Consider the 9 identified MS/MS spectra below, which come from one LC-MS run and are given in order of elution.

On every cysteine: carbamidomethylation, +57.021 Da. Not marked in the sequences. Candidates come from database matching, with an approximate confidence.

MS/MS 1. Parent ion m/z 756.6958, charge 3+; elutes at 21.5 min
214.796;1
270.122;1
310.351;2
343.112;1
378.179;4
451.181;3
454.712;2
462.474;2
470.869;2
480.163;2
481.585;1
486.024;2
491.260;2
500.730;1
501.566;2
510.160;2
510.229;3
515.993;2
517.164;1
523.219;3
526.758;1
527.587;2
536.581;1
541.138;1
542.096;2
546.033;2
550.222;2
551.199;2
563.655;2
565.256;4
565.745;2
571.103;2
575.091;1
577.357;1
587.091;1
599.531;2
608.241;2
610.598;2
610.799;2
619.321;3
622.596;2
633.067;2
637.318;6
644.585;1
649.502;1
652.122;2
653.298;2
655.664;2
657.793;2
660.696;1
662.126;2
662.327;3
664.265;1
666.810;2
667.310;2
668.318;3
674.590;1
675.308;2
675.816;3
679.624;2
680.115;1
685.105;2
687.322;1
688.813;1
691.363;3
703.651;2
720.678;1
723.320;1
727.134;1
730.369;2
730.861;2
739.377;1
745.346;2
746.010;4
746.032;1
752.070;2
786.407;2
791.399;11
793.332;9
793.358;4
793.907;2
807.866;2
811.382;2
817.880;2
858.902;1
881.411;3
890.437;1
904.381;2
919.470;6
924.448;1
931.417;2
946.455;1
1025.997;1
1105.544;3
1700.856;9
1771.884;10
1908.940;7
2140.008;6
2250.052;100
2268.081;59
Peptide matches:
#1 QCAHAGGKPQQWQTAQLCAK [99%]
Mods: only the fixed ones; Elemental formula: C95H150N32O29S2; Precursor error: -1.4 ppm; Explained intensity: 36%; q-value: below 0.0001; Precursor neutral mass: 2267.066 Da
Peak annotations:
y_3+ 378.179
b_4-NH3+ 480.163
y_4+ 491.260
b_5-H2O+ 550.222
b_5-NH3+ 551.199
y_5+ 619.321
b_7-H2O+ 664.265
b_12++ 675.308
y_7+ 791.399
b_8-NH3+ 793.332
y_13++ 793.907
y_8+ 919.470
y_17-NH3++ 946.455
y_9+ 1105.544
y_15+ 1700.856
y_16+ 1771.884
y_17+ 1908.940
y_19+ 2140.008
parent+ 2268.081

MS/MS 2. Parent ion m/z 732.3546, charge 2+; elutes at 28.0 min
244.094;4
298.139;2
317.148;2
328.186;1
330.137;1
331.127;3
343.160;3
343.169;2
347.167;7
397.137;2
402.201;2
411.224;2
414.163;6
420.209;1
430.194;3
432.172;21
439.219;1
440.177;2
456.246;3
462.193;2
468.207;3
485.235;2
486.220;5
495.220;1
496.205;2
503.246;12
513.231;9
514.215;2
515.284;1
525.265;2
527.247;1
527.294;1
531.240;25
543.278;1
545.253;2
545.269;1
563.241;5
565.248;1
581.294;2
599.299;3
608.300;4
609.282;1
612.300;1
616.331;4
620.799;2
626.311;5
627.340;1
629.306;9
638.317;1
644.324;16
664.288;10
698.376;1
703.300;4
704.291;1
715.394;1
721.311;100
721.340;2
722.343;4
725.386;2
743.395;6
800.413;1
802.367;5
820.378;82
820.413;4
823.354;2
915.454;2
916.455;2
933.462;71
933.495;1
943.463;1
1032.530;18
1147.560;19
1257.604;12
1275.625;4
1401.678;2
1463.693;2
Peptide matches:
#1 TSQDVIVGTTDGDR [99%]
Mods: none; Elemental formula: C58H98N18O26; Precursor error: +3.2 ppm; Explained intensity: 88%; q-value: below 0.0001; Precursor neutral mass: 1462.695 Da
Peak annotations:
int(QD) 244.094
b_3+ 317.148
int(DVI) 328.186
y_3-NH3+ 330.137
int(SQD) 331.127
int(QDV) 343.160
y_3+ 347.167
b_4-H2O+ 414.163
int(SQDV) 430.194
b_4+ 432.172
int(QDVI) 456.246
y_4+ 462.193
a_5+ 503.246
b_5-H2O+ 513.231
b_5-NH3+ 514.215
b_5+ 531.240
y_5+ 563.241
a_6+ 616.331
b_6-H2O+ 626.311
y_12-H2O++ 629.306
y_12++ 638.317
b_6+ 644.324
y_6+ 664.288
y_7-H2O+ 703.300
a_7+ 715.394
y_7+ 721.311
b_7-H2O+ 725.386
b_7+ 743.395
b_8+ 800.413
y_8-H2O+ 802.367
y_8+ 820.378
y_9-H2O+ 915.454
y_9-H2O+ iso1 916.455
y_9+ 933.462
y_10+ 1032.530
y_11+ 1147.560
y_12-H2O+ 1257.604
y_12+ 1275.625
parent+ 1463.693

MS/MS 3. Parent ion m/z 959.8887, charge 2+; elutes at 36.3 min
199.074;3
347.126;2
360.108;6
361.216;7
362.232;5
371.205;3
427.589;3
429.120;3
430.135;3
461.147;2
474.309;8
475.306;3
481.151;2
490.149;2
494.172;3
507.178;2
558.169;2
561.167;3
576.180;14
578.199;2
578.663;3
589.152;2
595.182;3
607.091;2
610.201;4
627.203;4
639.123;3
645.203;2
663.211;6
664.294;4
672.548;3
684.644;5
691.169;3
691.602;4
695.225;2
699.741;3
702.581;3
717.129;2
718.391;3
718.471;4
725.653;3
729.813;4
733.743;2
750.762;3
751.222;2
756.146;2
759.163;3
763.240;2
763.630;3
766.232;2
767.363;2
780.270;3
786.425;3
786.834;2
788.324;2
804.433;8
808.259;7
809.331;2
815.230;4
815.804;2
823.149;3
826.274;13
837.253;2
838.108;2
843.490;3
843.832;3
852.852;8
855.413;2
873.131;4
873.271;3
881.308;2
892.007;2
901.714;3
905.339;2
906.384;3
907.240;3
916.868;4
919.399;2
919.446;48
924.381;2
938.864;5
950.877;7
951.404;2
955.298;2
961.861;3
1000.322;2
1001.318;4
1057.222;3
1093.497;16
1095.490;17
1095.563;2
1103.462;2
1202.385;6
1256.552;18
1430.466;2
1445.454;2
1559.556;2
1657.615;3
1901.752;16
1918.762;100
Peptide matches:
#1 SEEDDSYMDSRDINSR [90%]
Mods: none; Elemental formula: C74H115N23O35S; Precursor error: -0.9 ppm; Explained intensity: 37%; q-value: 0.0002; Precursor neutral mass: 1917.763 Da
Peak annotations:
b_2-H2O+ 199.074
b_4+ 461.147
b_5-H2O+ 558.169
b_5+ 576.180
b_6-H2O+ 645.203
b_6+ 663.211
y_12++ 729.813
b_7-H2O+ 808.259
b_7+ 826.274
parent-H2O++ 950.877
y_9+ 1093.497
y_10+ 1256.552
b_12+ 1430.466
b_14+ 1657.615
parent+ 1918.762

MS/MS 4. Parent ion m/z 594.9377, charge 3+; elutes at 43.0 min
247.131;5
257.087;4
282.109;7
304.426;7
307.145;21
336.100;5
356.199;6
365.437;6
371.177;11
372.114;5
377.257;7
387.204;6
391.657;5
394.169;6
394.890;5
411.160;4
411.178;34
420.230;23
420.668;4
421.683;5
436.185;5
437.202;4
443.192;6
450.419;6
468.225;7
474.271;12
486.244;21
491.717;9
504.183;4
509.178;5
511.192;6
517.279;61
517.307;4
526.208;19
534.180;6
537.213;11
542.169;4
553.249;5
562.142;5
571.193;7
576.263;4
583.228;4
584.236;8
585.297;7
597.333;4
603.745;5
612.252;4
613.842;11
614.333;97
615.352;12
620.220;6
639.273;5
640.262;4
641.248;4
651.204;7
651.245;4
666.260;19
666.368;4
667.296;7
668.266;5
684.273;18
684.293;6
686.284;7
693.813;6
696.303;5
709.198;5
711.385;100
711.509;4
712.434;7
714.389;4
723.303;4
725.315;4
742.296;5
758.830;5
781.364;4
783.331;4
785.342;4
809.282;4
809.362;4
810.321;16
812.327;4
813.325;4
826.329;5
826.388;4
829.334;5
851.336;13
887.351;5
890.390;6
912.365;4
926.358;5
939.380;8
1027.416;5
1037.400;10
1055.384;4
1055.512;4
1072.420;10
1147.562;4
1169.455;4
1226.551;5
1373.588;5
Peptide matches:
#1 CLHDGTWSDPPPLCK [99%]
Mods: only the fixed ones; Elemental formula: C77H115N21O24S2; Precursor error: +2.7 ppm; Explained intensity: 48%; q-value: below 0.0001; Precursor neutral mass: 1781.791 Da
Peak annotations:
y_2+ 307.145
y_6++ 356.199
int(PLC) 371.177
int(HDGT) 411.160
b_3+ 411.178
y_3+ 420.230
int(PPLC) 468.225
y_4+ 517.279
b_4+ 526.208
b_5+ 583.228
y_5+ 614.333
b_6-H2O+ 666.260
b_6+ 684.273
y_6+ 711.385
b_8-H2O+ 939.380
b_9+ 1072.420
b_10+ 1169.455

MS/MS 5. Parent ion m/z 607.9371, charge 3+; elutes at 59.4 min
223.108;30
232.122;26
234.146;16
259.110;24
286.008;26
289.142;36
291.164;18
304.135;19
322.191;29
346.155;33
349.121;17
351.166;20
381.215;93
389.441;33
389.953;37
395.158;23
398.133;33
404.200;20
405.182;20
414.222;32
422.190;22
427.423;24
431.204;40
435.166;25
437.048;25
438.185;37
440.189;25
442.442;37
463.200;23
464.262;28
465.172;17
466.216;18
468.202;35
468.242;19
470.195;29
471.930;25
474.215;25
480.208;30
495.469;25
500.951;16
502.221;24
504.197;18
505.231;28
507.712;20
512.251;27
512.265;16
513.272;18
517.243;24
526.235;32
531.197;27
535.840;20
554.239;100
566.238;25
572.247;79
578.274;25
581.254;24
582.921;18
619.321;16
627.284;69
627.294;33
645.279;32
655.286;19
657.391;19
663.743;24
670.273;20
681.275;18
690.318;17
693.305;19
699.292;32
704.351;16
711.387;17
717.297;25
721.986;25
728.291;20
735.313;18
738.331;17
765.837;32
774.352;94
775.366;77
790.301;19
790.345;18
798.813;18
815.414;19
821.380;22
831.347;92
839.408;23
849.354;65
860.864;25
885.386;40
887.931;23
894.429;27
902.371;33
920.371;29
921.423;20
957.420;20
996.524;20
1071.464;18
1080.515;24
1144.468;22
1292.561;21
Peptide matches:
#1 EFAHSYNAQFDMFSK [99%]
Mods: none; Elemental formula: C83H112N20O25S; Precursor error: +3.6 ppm; Explained intensity: 26%; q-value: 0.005; Precursor neutral mass: 1820.789 Da
Peak annotations:
y_2+ 234.146
b_2-H2O+ 259.110
y_3+ 381.215
y_4+ 512.251
b_5-H2O+ 554.239
b_5+ 572.247
y_5+ 627.284
b_6-H2O+ 717.297
b_6+ 735.313
y_6+ 774.352
b_7-H2O+ 831.347
b_7+ 849.354
y_7-NH3+ 885.386

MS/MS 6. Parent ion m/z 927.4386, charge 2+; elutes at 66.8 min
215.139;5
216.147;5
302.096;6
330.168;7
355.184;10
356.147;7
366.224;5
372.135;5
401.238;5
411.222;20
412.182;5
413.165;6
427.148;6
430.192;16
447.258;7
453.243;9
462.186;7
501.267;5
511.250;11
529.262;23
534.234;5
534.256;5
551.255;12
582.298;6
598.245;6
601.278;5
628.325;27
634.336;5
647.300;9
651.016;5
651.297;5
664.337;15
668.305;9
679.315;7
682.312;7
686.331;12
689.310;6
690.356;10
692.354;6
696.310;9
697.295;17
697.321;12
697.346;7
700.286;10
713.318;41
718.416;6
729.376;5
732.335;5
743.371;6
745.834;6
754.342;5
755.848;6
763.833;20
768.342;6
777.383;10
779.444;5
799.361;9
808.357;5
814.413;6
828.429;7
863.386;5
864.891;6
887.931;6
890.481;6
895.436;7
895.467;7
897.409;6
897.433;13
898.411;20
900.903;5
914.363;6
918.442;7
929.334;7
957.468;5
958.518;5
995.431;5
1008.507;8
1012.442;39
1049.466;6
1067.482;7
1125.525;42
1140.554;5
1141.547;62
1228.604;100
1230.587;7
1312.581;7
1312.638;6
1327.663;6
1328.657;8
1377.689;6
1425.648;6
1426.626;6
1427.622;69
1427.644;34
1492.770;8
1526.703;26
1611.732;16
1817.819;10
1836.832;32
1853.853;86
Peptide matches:
#1 ELSVNGELDTVM[+15.9949]NGGFR [90%]
Mods: oxidation on M12; Elemental formula: C77H124N22O29S; Precursor error: +0.1 ppm; Explained intensity: 19%; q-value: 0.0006; Precursor neutral mass: 1852.863 Da
Peak annotations:
a_2+ 215.139
b_3+ 330.168
b_4-H2O+ 411.222
b_6-H2O+ 582.298
y_12-H2O++ 647.300
y_6+ 697.321
y_13++ 713.318
y_14-NH3++ 754.342
y_8+ 897.433
parent-H2O++ 918.442
b_9+ 957.468
y_9-NH3+ 995.431
y_9+ 1012.442
y_10+ 1125.525
b_11-NH3+ 1140.554
y_13+ 1425.648
y_15+ 1611.732

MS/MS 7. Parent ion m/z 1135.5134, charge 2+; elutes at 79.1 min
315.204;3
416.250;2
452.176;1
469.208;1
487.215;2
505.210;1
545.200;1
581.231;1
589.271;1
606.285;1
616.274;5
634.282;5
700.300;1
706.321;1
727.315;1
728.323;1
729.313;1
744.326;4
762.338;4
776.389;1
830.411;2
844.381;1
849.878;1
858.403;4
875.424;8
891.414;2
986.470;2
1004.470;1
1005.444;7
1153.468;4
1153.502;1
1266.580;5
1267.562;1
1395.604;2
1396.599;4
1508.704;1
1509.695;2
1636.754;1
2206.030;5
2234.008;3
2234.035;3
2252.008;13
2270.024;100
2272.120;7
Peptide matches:
#1 GSLNDFQIELM[+15.9949]DDSWSTPAK [99%]
Mods: oxidation on M11; Elemental formula: C98H148N24O36S; Precursor error: -3.8 ppm; Explained intensity: 73%; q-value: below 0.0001; Precursor neutral mass: 2269.012 Da
Peak annotations:
y_3+ 315.204
y_4+ 416.250
b_5-H2O+ 469.208
b_5+ 487.215
a_6+ 606.285
b_6-H2O+ 616.274
b_6+ 634.282
b_7-H2O+ 744.326
b_7+ 762.338
y_7+ 776.389
b_8-NH3+ 858.403
b_8+ 875.424
y_8+ 891.414
b_9-H2O+ 986.470
b_9+ 1004.470
y_10+ 1153.468
y_11+ 1266.580
y_12+ 1395.604
y_13+ 1508.704
y_13+ iso1 1509.695
y_14+ 1636.754
parent+ 2270.024

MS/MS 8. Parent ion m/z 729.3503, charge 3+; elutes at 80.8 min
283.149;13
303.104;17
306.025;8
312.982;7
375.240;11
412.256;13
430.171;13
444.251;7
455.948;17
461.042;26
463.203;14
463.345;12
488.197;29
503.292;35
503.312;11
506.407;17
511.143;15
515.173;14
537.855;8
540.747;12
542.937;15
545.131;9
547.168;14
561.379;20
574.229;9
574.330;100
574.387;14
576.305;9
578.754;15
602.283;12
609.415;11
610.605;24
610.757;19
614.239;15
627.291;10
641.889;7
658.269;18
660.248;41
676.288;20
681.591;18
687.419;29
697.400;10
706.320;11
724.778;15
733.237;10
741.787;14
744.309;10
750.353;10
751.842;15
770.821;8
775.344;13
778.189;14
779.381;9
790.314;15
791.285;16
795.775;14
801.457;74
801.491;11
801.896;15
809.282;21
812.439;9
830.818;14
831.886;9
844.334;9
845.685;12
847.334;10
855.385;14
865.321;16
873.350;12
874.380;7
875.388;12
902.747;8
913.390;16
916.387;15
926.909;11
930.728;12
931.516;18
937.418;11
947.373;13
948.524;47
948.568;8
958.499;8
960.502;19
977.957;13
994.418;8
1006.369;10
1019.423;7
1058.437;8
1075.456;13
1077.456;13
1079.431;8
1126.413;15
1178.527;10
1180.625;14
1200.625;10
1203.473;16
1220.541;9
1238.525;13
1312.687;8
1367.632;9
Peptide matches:
#1 LTLDSDNDNSYFNLAQSLR [90%]
Mods: none; Elemental formula: C93H144N26O35; Precursor error: +0.2 ppm; Explained intensity: 26%; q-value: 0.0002; Precursor neutral mass: 2185.029 Da
Peak annotations:
y_3+ 375.240
y_4+ 503.292
y_5+ 574.330
b_6-H2O+ 627.291
y_6+ 687.419
y_7+ 801.457
b_8+ 874.380
y_8-NH3+ 931.516
y_8+ 948.524
y_17-NH3++ 977.957
b_10-NH3+ 1058.437
b_10+ 1075.456
y_10-H2O+ 1180.625
b_11+ 1238.525
y_11+ 1312.687

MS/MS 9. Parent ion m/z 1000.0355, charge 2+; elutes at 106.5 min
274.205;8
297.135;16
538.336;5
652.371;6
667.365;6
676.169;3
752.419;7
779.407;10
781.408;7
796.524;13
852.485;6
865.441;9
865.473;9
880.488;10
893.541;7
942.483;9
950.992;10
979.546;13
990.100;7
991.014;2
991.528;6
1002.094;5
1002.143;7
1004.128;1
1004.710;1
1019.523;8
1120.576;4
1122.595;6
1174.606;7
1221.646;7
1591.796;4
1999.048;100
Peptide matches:
#1 VPLVQDEVVQNFEVEVR [90%]
Mods: none; Elemental formula: C89H143N23O29; Precursor error: +7.1 ppm; Explained intensity: 42%; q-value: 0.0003; Precursor neutral mass: 1998.056 Da
Peak annotations:
b_6+ 652.371
b_7+ 781.408
b_9+ 979.546
parent-H2O++ 991.014
b_11+ 1221.646
parent+ 1999.048

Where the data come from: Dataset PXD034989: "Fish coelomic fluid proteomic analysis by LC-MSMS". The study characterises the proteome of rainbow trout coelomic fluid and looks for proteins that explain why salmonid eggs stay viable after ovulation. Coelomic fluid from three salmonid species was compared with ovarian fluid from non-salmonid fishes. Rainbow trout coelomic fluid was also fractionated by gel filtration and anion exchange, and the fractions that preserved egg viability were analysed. The enzyme used for digestion was trypsin. Spectra were acquired on timsTOF Pro.